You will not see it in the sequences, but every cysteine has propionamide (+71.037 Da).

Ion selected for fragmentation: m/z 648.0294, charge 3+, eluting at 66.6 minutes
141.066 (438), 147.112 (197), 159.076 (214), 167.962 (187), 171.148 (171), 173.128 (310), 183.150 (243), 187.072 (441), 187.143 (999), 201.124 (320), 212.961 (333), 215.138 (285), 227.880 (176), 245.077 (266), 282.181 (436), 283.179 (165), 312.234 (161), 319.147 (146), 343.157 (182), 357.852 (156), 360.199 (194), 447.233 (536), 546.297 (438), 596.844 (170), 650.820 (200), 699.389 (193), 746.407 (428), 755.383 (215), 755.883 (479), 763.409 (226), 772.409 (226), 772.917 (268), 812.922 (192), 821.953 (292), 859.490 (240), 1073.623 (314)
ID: LSVVFGEHTLLVTVSGQR
ID confidence: firm, 99%
Mods: none | Formula: C87H144N24O26 | Theoretical neutral mass: 1941.0684 Da | Precursor mass error: -1.0 ppm | Explained intensity: 42% | Backbone bonds with an ion: 9 of 17 | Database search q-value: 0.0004 | From protein: Ragulator complex protein LAMTOR4 (LAMTOR4, Q2M2U3) | Position in protein: 66-83 | Precursor neutral mass: 1941.066 Da | Order taken from the database: L1-S2, F5-H8, T9-L10, V12-T13, G16-R18
Fragment matches: a2 173.128, b2 201.124, b3-H2O 282.181, y3 360.199, y4 447.233, y5 546.297, y11-H2O^2 596.844, y7 746.407, y14-H2O^2 763.409, y14^2 772.409, y14^2 isotope 772.917, y15^2 821.953, y8 859.490, y10 1073.623

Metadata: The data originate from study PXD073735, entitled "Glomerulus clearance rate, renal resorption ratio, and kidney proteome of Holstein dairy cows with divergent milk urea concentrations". Sample from Bos taurus. The sample: strain: German Holstein; material: kidney cortex and medulla; medium: total mixed ration, 15% crude protein. Proteins were cut into peptides with trypsin. Data were collected on Q Exactive HF.